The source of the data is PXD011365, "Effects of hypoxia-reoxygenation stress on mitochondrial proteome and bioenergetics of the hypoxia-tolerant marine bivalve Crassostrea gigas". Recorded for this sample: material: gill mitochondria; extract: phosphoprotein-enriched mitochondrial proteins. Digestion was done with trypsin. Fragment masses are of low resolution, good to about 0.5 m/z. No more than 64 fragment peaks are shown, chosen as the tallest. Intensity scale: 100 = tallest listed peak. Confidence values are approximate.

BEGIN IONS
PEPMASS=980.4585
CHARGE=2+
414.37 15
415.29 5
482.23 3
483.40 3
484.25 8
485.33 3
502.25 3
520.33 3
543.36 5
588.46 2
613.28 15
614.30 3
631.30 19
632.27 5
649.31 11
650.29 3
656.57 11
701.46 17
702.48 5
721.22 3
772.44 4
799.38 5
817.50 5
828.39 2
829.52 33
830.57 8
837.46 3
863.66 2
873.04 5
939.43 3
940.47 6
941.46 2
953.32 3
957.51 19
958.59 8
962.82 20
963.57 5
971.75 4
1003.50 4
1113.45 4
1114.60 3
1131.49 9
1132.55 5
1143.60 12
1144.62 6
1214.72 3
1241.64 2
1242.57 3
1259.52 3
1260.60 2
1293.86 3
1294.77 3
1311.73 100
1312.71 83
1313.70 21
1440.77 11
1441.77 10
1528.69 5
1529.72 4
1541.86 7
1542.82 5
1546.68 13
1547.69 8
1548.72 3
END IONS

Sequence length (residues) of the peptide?
Its length is 19 residues.

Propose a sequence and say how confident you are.
ESAMTEPAWQGAGTEPGLK
Posterior probability: 99%

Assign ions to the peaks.
y13 (1311.73), y13 M+1 (1312.71), y9 (829.52), b6-H2O (631.30), y10 (957.51), y7 (701.46), y4 (414.37), b15 (1546.68), y11 (1143.60), y14 (1440.77), y13 2+ (656.57), b6 (649.31), y14 M+1 (1441.77), b10 (1131.49), y9 M+1 (830.57), b15 M+1 (1547.69), y10 M+1 (958.59), y15 (1541.86), y11 M+1 (1144.62), y10-NH3 (940.47), y15 M+1 (1542.82), b8 (817.50), y5 (543.36), b10 M+1 (1132.55), b15-H2O (1528.69), b8-H2O (799.38), y7 M+1 (702.48), b10-H2O (1113.45), y8 (772.44), b9 (1003.50), b12 (1259.52), y13-NH3 (1294.77), b5-H2O (502.25), b12-NH3 (1242.57), b5 (520.33), b6 M+1 (650.29), y12 (1214.72), b12-H2O (1241.64), b12 M+1 (1260.60), y10-NH3 M+1 (941.46)

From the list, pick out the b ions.
b5, b6, b8, b9, b10, b12 and b15.

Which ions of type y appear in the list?
y4, y5, y7, y8, y9, y10, y11, y12, y13, y14 and y15.

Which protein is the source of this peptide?
Actin-modulator (A0A8W8LQ59), residues 31 to 49 (not unique: other genes encoding it, 1).

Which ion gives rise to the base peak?
The ion at m/z 1311.73 is y13, corresponding to the last 13 residues (PAWQGAGTEPGLK), charge 1+.